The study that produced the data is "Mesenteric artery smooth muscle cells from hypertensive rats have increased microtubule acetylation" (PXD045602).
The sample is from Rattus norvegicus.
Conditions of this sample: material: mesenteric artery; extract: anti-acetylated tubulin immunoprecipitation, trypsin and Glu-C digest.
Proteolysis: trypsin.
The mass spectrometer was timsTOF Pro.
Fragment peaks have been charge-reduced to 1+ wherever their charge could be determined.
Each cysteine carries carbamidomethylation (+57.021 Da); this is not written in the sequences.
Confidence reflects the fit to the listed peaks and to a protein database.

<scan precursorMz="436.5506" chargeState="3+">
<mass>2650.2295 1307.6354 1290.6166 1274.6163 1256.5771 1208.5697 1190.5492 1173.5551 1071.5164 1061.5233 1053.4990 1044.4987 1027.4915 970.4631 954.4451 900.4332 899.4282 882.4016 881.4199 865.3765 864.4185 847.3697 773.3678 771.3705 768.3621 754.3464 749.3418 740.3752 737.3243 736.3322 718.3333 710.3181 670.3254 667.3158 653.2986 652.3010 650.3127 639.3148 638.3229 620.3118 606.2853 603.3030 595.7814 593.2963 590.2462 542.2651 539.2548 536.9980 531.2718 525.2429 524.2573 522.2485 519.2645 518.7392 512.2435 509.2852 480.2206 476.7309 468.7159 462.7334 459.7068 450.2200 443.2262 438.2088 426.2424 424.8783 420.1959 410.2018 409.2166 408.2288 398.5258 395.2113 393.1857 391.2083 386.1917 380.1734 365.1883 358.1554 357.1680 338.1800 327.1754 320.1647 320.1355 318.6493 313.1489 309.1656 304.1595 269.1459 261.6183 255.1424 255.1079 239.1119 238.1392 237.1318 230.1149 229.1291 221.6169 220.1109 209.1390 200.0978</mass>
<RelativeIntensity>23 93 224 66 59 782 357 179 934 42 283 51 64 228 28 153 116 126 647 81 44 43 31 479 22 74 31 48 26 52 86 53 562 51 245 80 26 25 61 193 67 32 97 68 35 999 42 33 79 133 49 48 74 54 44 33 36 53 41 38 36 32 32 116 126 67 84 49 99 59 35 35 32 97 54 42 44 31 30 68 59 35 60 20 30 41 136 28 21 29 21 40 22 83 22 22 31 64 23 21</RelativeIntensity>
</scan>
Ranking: unidentified